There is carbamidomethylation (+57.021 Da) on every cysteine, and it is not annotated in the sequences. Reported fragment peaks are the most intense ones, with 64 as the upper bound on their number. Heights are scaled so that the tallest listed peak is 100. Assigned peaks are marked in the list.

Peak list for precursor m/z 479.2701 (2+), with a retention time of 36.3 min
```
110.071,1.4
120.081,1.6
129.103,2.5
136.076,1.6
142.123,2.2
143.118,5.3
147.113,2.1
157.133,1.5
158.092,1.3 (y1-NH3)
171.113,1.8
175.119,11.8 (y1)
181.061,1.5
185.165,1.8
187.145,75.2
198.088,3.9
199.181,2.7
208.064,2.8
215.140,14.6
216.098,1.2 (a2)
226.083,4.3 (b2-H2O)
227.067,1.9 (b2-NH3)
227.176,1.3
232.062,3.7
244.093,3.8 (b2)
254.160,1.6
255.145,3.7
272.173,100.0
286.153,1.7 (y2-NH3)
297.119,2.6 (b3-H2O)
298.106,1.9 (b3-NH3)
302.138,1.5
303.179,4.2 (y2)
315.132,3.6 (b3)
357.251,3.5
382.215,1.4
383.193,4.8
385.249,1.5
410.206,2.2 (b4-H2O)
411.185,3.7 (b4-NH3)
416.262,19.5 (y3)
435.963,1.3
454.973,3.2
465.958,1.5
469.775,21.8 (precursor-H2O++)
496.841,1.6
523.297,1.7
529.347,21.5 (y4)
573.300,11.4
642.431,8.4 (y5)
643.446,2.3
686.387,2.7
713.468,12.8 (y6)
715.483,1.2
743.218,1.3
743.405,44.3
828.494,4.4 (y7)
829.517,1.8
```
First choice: QDALILQR as its M+1 isotope
Est. probability: 90%
PTMs: none
Theoretical neutral mass: 955.5451 Da
Intensity explained: 29%
Cleavages seen: 7 of 7
Protein match: tRNA-splicing endonuclease subunit Sen2 (TSEN2, Q8NCE0)
Species: Homo sapiens
Measured neutral mass: 956.526 Da (M+1 peak)
Order taken from the database: none

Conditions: The sample was taken from Homo sapiens. Digest: trypsin. MS2 fragmentation method: HCD.